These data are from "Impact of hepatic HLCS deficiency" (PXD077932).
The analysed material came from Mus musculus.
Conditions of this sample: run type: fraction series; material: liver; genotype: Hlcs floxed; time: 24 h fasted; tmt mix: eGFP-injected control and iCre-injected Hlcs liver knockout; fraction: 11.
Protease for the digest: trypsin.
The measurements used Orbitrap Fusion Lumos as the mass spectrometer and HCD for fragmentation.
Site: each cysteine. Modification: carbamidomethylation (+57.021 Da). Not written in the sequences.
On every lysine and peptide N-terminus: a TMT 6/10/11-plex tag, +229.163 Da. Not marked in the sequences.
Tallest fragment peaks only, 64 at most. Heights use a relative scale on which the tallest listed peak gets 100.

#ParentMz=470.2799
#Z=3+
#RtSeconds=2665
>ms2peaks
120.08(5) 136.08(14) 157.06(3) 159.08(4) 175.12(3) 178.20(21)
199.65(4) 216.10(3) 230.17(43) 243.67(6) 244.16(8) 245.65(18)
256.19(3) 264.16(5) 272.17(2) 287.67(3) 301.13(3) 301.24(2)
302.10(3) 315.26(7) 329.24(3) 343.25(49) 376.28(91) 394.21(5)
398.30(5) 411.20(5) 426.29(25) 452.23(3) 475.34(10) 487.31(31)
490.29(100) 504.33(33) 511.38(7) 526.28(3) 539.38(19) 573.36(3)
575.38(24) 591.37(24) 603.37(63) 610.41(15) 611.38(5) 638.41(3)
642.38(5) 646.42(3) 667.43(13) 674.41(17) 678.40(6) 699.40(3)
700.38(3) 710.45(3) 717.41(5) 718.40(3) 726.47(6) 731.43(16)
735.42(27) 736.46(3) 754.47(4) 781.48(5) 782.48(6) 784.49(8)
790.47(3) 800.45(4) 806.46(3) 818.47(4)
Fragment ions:
376.28  y(1) +K
504.33  y(2) +Q
591.37  y(3) +S
678.40  y(4) +S
735.42  y(5) +G
806.46  y(6) +A
343.25  b(1) +L
490.29  b(2) +M[Oxidation]
603.37  b(3) +L
674.41  b(4) +A
731.43  b(5) +G
818.47  b(6) +S
487.31  y(2)-NH3
244.16  y(2)-NH3 2+
573.36  y(3)-H2O
287.67  y(3)-NH3 2+
717.41  y(5)-H2O
718.40  y(5)-NH3
426.29  b(2)-CH4SO
539.38  b(3)-CH4SO
610.41  b(4)-CH4SO
667.43  b(5)-CH4SO
754.47  b(6)-CH4SO
800.45  b(6)-H2O
315.26  a(1)
575.38  a(3)
646.42  a(4)
790.47  a(6)
216.10  int SQ
230.17  cleaved tag
Peptide: LM[Oxidation]LAGSSQK (secure, 99%)
Modified residues: oxidation on M2 | Elemental formula: C55[13C]8H111N13[15N]2O18S | Theoretical neutral mass: 1407.8161 Da | Error: +1.2 ppm | Share of listed intensity explained: 78% | Protein match: Phosphatidylinositol-glycan-specific phospholipase D (Gpld1, O70362) | Position in protein: 349-357 | Organism: Mus musculus | Precursor neutral mass: 1407.818 Da | Residues the ladder does not order: none